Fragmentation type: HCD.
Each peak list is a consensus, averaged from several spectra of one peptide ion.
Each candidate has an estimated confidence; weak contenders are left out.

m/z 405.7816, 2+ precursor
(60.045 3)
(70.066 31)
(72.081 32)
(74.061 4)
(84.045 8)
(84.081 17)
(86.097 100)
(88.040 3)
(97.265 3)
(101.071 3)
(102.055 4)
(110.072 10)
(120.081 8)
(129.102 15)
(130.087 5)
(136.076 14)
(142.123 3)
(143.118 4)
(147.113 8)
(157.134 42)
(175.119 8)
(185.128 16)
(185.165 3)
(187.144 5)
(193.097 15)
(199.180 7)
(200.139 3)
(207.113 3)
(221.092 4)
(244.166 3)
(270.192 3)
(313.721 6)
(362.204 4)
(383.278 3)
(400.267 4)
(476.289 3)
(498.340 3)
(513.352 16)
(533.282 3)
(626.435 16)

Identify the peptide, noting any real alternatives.
ALILRPK - 99%

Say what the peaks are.
70.07 [imm P] | 84.08 [imm K-NH3] | 86.10 [imm L/I] | 129.10 [y1-H2O] | 130.09 [y1-NH3] | 147.11 [y1] | 157.13 [a2] | 185.13 [b2] | 244.17 [y2] | 270.19 [LR internal] | 313.72 [y5++] | 383.28 [ILR internal] | 400.27 [y3] | 513.35 [y4] | 626.44 [y5]

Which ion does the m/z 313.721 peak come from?
m/z 313.721 represents y5++, namely the last 5 residues (ILRPK), charge 2+.

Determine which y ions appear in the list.
y1, y2, y3, y4 and y5.

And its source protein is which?
Putrescine export system ATP-binding protein SapF (sapF, P0AAH8), residues 164 to 170.